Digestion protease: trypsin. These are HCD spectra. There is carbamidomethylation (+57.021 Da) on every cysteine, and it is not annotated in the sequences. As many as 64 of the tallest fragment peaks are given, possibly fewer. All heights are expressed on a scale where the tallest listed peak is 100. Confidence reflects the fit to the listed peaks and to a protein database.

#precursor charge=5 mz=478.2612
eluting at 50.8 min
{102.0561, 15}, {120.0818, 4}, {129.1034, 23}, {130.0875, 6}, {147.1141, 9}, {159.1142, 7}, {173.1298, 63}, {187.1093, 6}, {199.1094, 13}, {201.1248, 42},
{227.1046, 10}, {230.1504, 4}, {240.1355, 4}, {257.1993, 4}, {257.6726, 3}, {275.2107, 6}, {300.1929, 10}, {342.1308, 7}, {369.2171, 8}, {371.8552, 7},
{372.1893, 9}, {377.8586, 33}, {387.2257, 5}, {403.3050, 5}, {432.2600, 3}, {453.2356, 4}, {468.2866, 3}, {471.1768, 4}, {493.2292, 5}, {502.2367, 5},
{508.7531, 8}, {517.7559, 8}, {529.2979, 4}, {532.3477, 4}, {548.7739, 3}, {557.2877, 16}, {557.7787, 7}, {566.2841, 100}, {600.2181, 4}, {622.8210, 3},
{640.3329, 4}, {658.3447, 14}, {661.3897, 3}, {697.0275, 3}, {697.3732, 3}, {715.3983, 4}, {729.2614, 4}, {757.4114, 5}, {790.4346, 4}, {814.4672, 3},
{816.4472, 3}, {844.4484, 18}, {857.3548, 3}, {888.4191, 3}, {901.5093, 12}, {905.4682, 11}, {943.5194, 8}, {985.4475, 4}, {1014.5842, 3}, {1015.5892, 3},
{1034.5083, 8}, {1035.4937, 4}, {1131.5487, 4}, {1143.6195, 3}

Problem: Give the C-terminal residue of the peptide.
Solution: K (lysine).

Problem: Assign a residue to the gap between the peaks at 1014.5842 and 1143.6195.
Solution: The distance between the peaks is 129.0353, which fits the residue mass of glutamate (E), 129.0426.

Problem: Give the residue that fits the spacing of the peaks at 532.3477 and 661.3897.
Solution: Spacing 129.0420 -> glutamate (E), residue mass 129.0426.

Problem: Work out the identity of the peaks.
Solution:
147.11	y1
275.21	y2
403.31	y3
532.35	y4
661.39	y5
790.43	y6
905.47	y7
453.24	y7^2
1034.51	y8
517.76	y8^2
1131.55	y9
566.28	y9^2
377.86	y9^3
622.82	y10^2
201.12	b2
300.19	b3
387.23	b4
901.51	b9
1014.58	b10
1143.62	b11
129.10	y1-H2O
130.09	y1-NH3
257.20	y2-H2O
257.67	y4-H2O^2
508.75	y8-H2O^2
557.78	y9-NH3^2
369.22	b4-H2O
468.29	b5-H2O
173.13	a2
159.11	internal VS-CO
187.11	internal VS
199.11	internal PE-CO
227.10	internal PE
230.15	internal TK
342.13	internal PED
471.18	internal PEDE
600.22	internal PEDEE
729.26	internal PEDEEE
102.06	E immonium
1015.59	b10 iso1

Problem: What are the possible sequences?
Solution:
1) SLVSVTKEGLELPEDEEEKKK (prob. 99%)

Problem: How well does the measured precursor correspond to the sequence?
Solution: m/z calculated: 478.2569. Resulting error: +9.1 ppm.

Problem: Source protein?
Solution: Heat shock protein HSP 90-beta (HSP90AB1, P08238), residues 532 to 552 (not unique: other genes encoding it, 1).

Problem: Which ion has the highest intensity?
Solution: You are looking at y9^2 at m/z 566.2841, which corresponds to the last 9 residues (PEDEEEKKK), charge 2+.